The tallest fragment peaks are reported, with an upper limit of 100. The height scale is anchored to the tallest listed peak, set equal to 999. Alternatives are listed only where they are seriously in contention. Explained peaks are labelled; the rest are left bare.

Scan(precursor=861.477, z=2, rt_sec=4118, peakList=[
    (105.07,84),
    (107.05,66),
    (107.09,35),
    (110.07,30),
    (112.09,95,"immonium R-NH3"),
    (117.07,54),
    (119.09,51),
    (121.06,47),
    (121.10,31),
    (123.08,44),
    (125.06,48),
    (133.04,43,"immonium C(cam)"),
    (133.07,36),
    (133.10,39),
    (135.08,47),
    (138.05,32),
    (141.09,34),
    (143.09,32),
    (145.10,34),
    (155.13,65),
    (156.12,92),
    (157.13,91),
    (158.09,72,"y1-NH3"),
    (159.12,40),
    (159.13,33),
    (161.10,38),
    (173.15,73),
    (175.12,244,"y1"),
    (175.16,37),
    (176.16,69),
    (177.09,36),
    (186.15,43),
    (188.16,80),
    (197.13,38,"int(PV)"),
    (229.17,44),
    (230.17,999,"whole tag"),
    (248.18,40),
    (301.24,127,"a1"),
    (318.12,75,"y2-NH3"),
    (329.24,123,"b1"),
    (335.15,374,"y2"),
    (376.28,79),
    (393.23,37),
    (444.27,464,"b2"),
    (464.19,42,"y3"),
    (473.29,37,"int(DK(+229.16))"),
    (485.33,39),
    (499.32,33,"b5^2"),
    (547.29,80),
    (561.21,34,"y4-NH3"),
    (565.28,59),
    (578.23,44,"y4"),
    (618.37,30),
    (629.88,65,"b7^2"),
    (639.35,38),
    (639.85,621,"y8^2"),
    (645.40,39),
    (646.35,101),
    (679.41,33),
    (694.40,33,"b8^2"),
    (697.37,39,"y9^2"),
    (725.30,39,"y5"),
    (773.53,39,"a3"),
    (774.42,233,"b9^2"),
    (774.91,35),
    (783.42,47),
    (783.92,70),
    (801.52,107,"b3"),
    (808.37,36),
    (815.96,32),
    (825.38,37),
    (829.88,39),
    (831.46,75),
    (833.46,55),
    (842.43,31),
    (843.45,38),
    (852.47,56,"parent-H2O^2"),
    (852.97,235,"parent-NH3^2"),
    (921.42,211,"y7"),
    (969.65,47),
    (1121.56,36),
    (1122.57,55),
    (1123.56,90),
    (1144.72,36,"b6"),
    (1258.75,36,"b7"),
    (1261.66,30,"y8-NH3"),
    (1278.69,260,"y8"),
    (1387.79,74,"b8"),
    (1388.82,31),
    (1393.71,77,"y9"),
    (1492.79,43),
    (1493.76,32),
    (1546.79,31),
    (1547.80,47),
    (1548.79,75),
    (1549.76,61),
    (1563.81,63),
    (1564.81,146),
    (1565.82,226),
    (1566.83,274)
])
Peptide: (+229.16)-VDK(+229.16)PVFNEC(+57.02)R, probability 99%
Mods: a TMT 6/10/11-plex tag on the N-terminus, a TMT 6/10/11-plex tag on K3 and carbamidomethylation on C9
Elemental formula: C70[13C]8H126N18[15N]2O21S
Theoretical neutral mass: 1720.9336 Da
Explained intensity: 57%
Order not shown by the fragments: P4-V5

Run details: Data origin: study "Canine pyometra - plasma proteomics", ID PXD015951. Material from Canis lupus familiaris was analysed. Sample conditions: material: blood plasma. Peptides were generated by digestion with trypsin. The experiment used Q Exactive Plus as its mass spectrometer.